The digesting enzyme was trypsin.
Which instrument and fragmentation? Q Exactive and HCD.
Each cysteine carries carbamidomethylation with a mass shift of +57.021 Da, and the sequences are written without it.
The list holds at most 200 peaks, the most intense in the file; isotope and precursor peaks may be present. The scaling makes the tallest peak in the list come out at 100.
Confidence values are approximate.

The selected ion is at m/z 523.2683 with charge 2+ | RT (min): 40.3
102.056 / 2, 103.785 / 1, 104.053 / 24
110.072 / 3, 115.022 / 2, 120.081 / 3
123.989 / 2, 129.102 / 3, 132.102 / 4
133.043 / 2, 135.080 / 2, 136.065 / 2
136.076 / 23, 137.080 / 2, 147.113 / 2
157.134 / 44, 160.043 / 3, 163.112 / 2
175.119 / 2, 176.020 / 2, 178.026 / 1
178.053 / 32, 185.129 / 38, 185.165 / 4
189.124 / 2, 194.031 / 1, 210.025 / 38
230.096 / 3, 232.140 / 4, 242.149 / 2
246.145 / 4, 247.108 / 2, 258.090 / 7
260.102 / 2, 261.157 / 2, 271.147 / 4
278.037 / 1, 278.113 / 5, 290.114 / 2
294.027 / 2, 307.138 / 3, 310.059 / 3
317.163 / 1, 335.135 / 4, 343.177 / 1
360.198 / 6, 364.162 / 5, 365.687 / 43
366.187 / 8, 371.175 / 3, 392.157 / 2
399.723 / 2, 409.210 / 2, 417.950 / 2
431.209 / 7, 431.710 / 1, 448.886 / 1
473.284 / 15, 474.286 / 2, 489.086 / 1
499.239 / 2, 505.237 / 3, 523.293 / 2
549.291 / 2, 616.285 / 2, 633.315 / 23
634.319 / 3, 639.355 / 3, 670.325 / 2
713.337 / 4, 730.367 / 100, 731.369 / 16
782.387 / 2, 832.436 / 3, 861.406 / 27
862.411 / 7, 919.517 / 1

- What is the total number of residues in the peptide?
  9 residues.

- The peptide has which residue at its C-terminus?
  Arginine, symbol R.

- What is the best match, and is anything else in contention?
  {"AIMPCIQGR": "99%"}

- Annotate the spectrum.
  175.119,y1
232.140,y2
360.198,y3
473.284,y4
633.315,y5
317.163,y5^2
730.367,y6
365.687,y6^2
861.406,y7
431.209,y7^2
185.129,b2
343.177,y3-NH3
616.285,y5-NH3
713.337,y6-NH3
157.134,a2
230.096,internal PC-CO
242.149,internal IQ
258.090,internal PC
371.175,internal PCI
104.053,immonium M
133.043,immonium C(cam)
366.187,y6^2 M+1
431.710,y7^2 M+1
474.286,y4 M+1
634.319,y5 M+1
731.369,y6 M+1
862.411,y7 M+1

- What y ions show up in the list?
  y1, y2, y3, y4, y5, y6 and y7.

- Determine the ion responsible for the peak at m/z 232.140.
  m/z 232.140, ion y2, the last 2 residues (GR), charge 1+.

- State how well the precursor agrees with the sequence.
  Expected m/z 523.2677; deviation +1.1 ppm.

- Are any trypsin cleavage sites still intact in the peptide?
  No.